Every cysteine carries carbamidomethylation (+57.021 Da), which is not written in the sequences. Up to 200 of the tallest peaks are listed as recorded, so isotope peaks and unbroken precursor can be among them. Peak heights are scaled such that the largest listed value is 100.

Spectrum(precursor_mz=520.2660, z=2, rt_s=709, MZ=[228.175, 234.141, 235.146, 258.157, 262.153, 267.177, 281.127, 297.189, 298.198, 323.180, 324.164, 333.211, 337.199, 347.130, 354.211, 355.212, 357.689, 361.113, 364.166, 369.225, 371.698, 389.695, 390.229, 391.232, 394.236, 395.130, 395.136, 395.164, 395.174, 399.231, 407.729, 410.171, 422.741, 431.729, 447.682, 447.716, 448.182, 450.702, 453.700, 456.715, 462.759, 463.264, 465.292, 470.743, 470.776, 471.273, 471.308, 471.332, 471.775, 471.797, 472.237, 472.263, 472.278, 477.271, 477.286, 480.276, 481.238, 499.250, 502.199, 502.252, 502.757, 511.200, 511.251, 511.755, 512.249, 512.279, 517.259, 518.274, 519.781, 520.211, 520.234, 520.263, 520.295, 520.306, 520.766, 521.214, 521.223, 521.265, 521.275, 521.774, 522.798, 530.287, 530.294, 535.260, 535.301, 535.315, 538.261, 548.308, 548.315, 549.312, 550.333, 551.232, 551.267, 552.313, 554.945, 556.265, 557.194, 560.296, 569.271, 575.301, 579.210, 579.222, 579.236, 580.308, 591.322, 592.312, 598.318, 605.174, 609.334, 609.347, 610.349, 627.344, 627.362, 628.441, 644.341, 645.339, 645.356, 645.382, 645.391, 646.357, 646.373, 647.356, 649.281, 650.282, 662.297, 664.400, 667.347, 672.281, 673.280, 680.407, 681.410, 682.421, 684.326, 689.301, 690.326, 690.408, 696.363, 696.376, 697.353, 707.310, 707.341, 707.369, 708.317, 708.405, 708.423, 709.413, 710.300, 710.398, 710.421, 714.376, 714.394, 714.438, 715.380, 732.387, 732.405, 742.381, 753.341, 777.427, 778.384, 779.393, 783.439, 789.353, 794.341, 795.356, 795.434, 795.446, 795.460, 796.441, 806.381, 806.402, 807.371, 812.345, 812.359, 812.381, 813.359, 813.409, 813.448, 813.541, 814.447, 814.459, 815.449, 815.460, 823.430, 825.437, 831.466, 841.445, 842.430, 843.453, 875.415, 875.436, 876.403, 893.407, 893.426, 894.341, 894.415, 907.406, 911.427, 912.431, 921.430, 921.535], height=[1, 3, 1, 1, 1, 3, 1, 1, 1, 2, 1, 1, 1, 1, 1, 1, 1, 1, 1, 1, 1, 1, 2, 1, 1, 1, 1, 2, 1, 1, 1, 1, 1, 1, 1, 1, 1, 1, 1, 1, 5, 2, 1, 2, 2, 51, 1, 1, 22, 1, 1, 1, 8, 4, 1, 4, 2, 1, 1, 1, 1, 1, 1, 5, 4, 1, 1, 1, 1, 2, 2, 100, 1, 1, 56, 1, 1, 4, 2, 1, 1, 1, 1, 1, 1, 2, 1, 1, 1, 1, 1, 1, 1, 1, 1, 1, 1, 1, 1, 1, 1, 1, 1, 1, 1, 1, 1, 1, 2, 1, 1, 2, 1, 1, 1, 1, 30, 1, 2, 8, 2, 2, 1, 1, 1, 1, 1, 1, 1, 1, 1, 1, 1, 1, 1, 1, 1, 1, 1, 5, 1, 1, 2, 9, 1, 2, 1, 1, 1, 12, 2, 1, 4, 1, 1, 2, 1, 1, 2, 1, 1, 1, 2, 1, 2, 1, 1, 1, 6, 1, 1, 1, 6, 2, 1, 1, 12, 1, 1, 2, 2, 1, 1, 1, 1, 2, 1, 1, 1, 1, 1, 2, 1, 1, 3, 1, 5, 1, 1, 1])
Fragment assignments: 228.175 [b2+]; 234.141 [y2+]; 235.146 [y2+ 13C]; 297.189 [b3-H3PO4+]; 323.180 [y7++]; 333.211 [y3+]; 357.689 [y8-H3PO4++]; 390.229 [y4+]; 391.232 [y4+ 13C]; 395.174 [b3+]; 471.273 [p-H3PO4++]; 471.775 [p-H3PO4++ 13C]; 477.271 [y5+]; 499.250 [int PASGVS]; 511.251 [p-H2O++]; 511.755 [p-NH3++]; 520.263 [p++]; 520.766 [p++ 13C]; 521.265 [p++ 13C2]; 530.287 [y6-H2O+]; 548.308 [y6+]; 552.313 [b6-H3PO4+]; 609.334 [b7-H3PO4+]; 627.344 [y7-H2O+]; 645.356 [y7+]; 646.357 [y7+ 13C]; 647.356 [y7+ 13C2]; 650.282 [b6+]; 689.301 [b7-H2O+]; 707.310 [b7+]; 708.317 [b7+ 13C]; 708.405 [b8-H3PO4+]; 709.413 [b8-H3PO4+ 13C]; 710.421 [b8-H3PO4+ 13C2]; 714.376 [y8-H3PO4+]; 715.380 [y8-H3PO4+ 13C]; 778.384 [a8+]; 779.393 [a8+ 13C]; 789.353 [b8-NH3+]; 794.341 [y8-H2O+]; 795.434 [b9-H3PO4+]; 796.441 [b9-H3PO4+ 13C]; 806.381 [b8+]; 812.359 [y8+]; 813.359 [y8+ 13C]; 813.448 [y9-H3PO4+]; 814.447 [y9-H3PO4+ 13C]; 875.415 [b9-H2O+]; 876.403 [b9-NH3+]; 893.407 [b9+]; 911.427 [y9+]; 912.431 [y9+ 13C]
Peptide call: KVS(ph)PASGVSK - 0.99
Modified residues: phosphorylation on S3 | Formula: C41H75N12O17P | Monoisotopic mass: 1038.5111 Da | Bond coverage: 9 of 9 | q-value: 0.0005 | Protein: Transcription termination factor 2 (TTF2, Q9UNY4) | Residues: 394-403 | Order not fixed by the main ion series: none

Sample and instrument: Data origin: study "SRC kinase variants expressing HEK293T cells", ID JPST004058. The material is from Homo sapiens. Conditions of this sample: strain: HEK293T; material: cell lysate; extract: TiO2 phosphopeptide enrichment; genotype: GFP only (control). Digested with trypsin.